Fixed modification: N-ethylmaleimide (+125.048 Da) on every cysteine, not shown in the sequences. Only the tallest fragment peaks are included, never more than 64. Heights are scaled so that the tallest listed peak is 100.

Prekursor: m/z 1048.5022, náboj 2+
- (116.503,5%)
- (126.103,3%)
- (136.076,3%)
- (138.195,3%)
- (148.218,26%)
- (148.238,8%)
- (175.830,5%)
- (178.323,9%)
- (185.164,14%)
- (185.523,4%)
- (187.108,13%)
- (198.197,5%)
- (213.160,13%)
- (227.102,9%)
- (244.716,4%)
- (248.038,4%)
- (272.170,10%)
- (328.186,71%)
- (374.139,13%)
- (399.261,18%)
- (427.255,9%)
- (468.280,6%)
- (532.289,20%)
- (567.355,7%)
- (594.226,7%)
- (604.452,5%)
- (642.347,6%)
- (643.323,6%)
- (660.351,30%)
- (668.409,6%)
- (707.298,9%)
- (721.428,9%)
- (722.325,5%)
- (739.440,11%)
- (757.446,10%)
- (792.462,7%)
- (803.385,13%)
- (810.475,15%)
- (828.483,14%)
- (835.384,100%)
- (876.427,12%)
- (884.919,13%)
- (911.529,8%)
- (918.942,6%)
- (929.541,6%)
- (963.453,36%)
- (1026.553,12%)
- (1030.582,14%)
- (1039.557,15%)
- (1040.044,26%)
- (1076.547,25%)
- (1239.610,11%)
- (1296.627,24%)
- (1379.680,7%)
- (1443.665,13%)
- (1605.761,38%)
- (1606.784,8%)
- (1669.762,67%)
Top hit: LVDVPEM[Oxidation]GYLSTDQPYPR - very strong
Modified residues: oxidation on M7; Theoretical neutral mass: 2094.9932 Da; Neutral mass: 2094.990 Da
Identified fragments: [(136.076, "immonium Y"), (185.164, "a2"), (213.160, "b2"), (227.102, "internal PE"), (272.170, "y2"), (328.186, "b3"), (374.139, "internal PEM[Oxidation]"), (399.261, "a4"), (427.255, "b4"), (532.289, "y4"), (594.226, "internal PEM[Oxidation]GY"), (643.323, "y5-NH3"), (660.351, "y5"), (722.325, "y12++"), (803.385, "y14-CH4SO++"), (835.384, "y14++"), (876.427, "y7"), (884.919, "y15++"), (963.453, "y8"), (1076.547, "y9"), (1239.610, "y10"), (1296.627, "y11"), (1443.665, "y12"), (1605.761, "y14-CH4SO"), (1669.762, "y14")]

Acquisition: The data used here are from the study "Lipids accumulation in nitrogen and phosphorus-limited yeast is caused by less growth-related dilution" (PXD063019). The study's record names Yarrowia lipolytica and Rhodotorula toruloides. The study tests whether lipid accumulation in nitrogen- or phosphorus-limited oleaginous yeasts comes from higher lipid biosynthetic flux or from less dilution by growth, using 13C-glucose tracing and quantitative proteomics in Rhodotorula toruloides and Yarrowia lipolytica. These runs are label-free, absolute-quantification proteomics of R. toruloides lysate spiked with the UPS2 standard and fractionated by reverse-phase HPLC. Conditions of this sample: strain: IFO0880; material: cells; method: label-free data-dependent acquisition, Orbitrap Fusion Lumos. Digest: trypsin. Fragmented by HCD.